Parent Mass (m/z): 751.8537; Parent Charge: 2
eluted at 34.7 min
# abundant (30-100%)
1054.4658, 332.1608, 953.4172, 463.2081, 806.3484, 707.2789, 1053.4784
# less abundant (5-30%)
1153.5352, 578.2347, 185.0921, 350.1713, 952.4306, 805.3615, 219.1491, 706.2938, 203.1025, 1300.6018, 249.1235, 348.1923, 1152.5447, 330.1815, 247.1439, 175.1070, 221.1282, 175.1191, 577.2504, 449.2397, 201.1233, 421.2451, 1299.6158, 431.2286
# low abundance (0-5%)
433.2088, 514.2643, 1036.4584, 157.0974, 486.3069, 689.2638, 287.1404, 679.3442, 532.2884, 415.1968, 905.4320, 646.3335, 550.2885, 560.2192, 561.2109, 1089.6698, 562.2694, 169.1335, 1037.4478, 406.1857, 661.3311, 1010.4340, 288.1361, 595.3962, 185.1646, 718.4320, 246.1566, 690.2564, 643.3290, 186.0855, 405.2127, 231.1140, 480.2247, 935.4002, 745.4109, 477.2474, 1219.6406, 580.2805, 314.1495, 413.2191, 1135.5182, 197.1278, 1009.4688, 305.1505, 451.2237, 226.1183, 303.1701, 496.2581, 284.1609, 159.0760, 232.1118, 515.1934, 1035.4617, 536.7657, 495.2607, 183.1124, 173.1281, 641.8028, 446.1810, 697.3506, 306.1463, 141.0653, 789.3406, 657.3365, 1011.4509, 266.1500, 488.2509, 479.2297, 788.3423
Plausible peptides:
1. TTFVTFVEN[+0.9840]GC[+57.0215]AR (confidence 99%)
PTMs: deamidation on N9 and carbamidomethylation on C11
Molecular formula: C65H99N17O22S
Theoretical neutral mass: 1501.6871 Da
Precursor mass error: +3.8 ppm
Matched intensity: 73%
Backbone bonds with an ion: 11 of 12
Measured neutral mass: 1501.693 Da
Fragment matches:
- internal-VT-CO, 173.13
- a2, 175.11
- y1, 175.12
- internal-VT-H2O, 183.11
- b2-H2O, 185.09
- internal-VT, 201.12
- b2, 203.10
- internal-FV-CO, 219.15
- internal-TF-CO, 221.13
- internal-TF-H2O, 231.11
- y2, 246.16
- internal-FV, 247.14
- internal-TF, 249.12
- internal-TFV-H2O, 330.18
- b3-H2O, 332.16
- internal-TFV, 348.19
- b3, 350.17
- y3, 406.19
- a4, 421.25
- b4-H2O, 431.23
- y4-NH3, 446.18
- b4, 449.24
- y4, 463.21
- internal-FVTF, 495.26
- b5, 550.29
- y5-NH3, 561.21
- y5, 578.23
- y11-H2O²⁺, 641.80
- b6-H2O, 679.34
- y6-H2O, 689.26
- y6-NH3, 690.26
- b6, 697.35
- y6, 707.28
- y7-H2O, 788.34
- y7, 806.35
- y8-H2O, 935.40
- y8, 953.42
- y9-H2O, 1036.46
- y9-NH3, 1037.45
- y9, 1054.47
- y10-H2O, 1135.52
- y10, 1153.54
- y11, 1300.60

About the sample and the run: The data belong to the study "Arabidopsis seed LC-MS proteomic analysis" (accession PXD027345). Derived from Arabidopsis thaliana. The sample: strain: Columbia-0; material: germinating seeds; genotype: wild type; extract: total protein, chloroform/methanol precipitation, tryptic digest. Protein cleavage by trypsin. Fragmentation: HCD; instrument: Q Exactive HF.